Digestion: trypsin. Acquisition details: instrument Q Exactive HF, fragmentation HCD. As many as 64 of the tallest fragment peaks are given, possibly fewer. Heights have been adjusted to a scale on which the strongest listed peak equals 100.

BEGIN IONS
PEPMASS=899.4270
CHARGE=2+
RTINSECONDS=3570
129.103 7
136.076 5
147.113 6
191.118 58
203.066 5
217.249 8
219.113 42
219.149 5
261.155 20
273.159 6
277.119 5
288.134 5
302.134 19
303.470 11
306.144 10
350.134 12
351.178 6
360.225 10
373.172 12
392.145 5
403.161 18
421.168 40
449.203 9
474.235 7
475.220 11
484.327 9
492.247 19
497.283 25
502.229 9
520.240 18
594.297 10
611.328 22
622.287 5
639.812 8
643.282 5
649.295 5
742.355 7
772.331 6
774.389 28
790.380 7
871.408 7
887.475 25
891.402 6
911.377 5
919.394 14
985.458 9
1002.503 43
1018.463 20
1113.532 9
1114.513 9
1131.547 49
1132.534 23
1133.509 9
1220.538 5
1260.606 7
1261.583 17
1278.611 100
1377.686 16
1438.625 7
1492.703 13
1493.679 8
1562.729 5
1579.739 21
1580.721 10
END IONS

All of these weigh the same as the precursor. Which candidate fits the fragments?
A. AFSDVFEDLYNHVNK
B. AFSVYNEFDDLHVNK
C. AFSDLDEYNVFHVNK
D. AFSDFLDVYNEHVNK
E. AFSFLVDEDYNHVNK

The answer is A.

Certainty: very strong, 99%
Labelled peaks: 129.10 y1-H2O; 136.08 immonium Y; 147.11 y1; 191.12 a2; 203.07 SD internal; 219.11 b2; 261.16 y2; 277.12 FE internal; 288.13 b3-H2O; 302.13 SDV internal; 306.14 b3; 350.13 FSD internal; 351.18 NHV internal; 360.23 y3; 392.15 FED internal; 403.16 b4-H2O; 421.17 b4; 449.20 FSDV internal; 492.25 a5; 497.28 y4; 502.23 b5-H2O; 520.24 b5; 594.30 y5-NH3; 611.33 y5; 639.81 y10++; 649.30 b6-H2O; 774.39 y6; 790.38 y13++; 887.48 y7; 911.38 b8; 1002.50 y8; 1113.53 y9-H2O; 1114.51 y9-NH3; 1131.55 y9; 1260.61 y10-H2O; 1261.58 y10-NH3; 1278.61 y10; 1377.69 y11; 1438.63 b12; 1492.70 y12; 1562.73 y13-NH3; 1579.74 y13